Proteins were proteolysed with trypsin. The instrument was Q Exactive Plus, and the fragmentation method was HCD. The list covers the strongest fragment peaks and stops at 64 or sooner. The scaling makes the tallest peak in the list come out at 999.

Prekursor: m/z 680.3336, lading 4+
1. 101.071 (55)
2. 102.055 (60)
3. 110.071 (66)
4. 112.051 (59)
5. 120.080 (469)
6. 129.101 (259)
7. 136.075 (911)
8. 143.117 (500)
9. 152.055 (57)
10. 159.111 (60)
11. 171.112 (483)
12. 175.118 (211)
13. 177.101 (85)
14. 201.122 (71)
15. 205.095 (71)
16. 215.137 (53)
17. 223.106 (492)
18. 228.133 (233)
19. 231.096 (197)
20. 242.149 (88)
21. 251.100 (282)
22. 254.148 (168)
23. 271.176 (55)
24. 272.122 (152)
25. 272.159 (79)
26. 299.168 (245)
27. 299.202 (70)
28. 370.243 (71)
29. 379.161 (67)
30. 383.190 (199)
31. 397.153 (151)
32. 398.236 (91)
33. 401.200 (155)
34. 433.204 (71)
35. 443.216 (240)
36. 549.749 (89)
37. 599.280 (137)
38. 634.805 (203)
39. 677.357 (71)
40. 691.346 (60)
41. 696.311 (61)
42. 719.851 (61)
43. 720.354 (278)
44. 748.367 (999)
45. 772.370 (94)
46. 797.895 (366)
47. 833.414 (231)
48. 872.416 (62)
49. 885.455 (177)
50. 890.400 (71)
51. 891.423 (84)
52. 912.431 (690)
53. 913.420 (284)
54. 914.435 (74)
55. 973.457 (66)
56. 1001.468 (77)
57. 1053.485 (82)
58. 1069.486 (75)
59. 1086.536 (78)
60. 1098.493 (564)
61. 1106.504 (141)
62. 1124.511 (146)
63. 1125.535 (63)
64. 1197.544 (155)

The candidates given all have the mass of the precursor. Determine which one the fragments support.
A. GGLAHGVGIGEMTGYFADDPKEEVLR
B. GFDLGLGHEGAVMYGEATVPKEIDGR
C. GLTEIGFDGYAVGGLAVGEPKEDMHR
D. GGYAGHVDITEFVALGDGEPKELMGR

It is C, GLTEIGFDGYAVGGLAVGEPKEDMHR.

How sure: secure, 99%
Ion assignments:
| m/z | ion |
|---|---|
| 175.118 | y1 |
| 443.216 | y3 |
| 912.431 | y7 |
| 1098.493 | y9 |
| 549.749 | y9^2+ |
| 1197.544 | y10 |
| 599.280 | y10^2+ |
| 634.805 | y11^2+ |
| 691.346 | y12^2+ |
| 719.851 | y13^2+ |
| 748.367 | y14^2+ |
| 797.895 | y15^2+ |
| 171.112 | b2 |
| 272.159 | b3 |
| 401.200 | b4 |
| 1053.485 | b10 |
| 1124.511 | b11 |
| 254.148 | b3-H2O |
| 383.190 | b4-H2O |
| 872.416 | b9-H2O |
| 1106.504 | b11-H2O |
| 143.117 | a2 |
| 177.101 | int(GF-CO) |
| 205.095 | int(GF) |
| 215.137 | int(LT) |
| 228.133 | int(AVG) |
| 231.096 | int(TE) |
| 242.149 | int(GLA) |
| 299.168 | int(GGLA) |
| 433.204 | int(IGFD) |
| 102.055 | imm(E) |
| 110.071 | imm(H) |
| 120.080 | imm(F) |
| 136.075 | imm(Y) |